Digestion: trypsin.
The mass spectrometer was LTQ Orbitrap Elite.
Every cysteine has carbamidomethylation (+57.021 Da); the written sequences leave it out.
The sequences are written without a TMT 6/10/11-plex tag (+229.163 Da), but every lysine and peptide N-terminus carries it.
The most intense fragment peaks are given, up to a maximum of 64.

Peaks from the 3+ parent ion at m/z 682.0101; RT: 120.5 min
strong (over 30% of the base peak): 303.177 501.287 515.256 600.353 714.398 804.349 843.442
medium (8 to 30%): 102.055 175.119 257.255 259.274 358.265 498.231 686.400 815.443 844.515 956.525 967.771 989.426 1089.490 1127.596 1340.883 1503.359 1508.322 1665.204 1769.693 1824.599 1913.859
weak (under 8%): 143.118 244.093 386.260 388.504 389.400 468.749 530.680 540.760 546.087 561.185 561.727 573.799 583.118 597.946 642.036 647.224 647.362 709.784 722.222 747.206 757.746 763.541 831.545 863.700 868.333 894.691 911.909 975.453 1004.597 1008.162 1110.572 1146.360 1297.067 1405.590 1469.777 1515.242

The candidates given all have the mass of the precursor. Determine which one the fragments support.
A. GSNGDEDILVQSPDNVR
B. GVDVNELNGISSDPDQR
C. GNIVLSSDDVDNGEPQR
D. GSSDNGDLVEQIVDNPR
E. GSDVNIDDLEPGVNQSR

Selected: B, GVDVNELNGISSDPDQR.

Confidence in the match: 0.99
Ion assignments: imm E 102.055, y_1 175.119, int NE 244.093, y_2 303.177, a_2 358.265, b_2 386.260, y_4-NH3 498.231, b_3 501.287, y_4 515.256, b_4 600.353, a_5 686.400, b_5 714.398, y_7 804.349, a_6 815.443, b_6 843.442, b_7 956.525, b_9-NH3 1110.572, b_9 1127.596